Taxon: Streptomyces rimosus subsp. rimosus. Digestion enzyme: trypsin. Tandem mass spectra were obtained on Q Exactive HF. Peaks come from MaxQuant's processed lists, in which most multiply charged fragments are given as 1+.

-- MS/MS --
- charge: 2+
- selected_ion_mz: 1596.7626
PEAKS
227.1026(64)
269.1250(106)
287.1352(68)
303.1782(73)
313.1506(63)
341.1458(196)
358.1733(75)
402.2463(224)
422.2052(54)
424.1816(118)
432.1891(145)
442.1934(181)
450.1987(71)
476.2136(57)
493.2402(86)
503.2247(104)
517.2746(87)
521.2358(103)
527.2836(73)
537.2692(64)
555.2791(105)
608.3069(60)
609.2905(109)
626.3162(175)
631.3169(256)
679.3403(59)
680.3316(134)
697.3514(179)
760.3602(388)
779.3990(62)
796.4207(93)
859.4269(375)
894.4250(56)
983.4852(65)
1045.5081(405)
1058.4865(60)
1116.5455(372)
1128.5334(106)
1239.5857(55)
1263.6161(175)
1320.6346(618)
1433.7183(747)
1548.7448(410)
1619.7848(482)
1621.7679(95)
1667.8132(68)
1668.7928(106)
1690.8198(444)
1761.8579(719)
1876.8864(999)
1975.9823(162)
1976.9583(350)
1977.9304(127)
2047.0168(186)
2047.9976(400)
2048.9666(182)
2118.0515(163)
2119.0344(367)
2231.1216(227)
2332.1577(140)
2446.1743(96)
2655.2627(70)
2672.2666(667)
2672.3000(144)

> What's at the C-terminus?
The residue is arginine (R).

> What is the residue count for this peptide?
31 residues long.

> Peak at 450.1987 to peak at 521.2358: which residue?
The spacing comes out at 71.0371. That corresponds to alanine (A), residue mass 71.0371.

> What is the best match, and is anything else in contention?
GASAYAPENTLAAVDAAADLGFAWVENDVQR (99%)

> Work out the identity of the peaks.
y2+	303.1782
y3+	402.2463
y4+	517.2746
y5+	631.3169
y6+	760.3602
y7+	859.4269
y8+	1045.5081
y9+	1116.5455
y10+	1263.6161
y11+	1320.6346
y12+	1433.7183
y13+	1548.7448
y14+	1619.7848
y15+	1690.8198
y16+	1761.8579
y17+	1876.8864
y21+	2231.1216
y22+	2332.1577
y25+	2672.3000
b4+	287.1352
b5+	450.1987
b6+	521.2358
y25-NH3+	2655.2627
b4-H2O+	269.1250
b5-H2O+	432.1891
b6-H2O+	503.2247
b11-NH3+	1058.4865
b12-H2O+	1128.5334
a5+	422.2052
a6+	493.2402
internal PE	227.1026
internal PEN	341.1458
internal PENT	442.1934
internal PENTL	555.2791
internal PENTLA	626.3162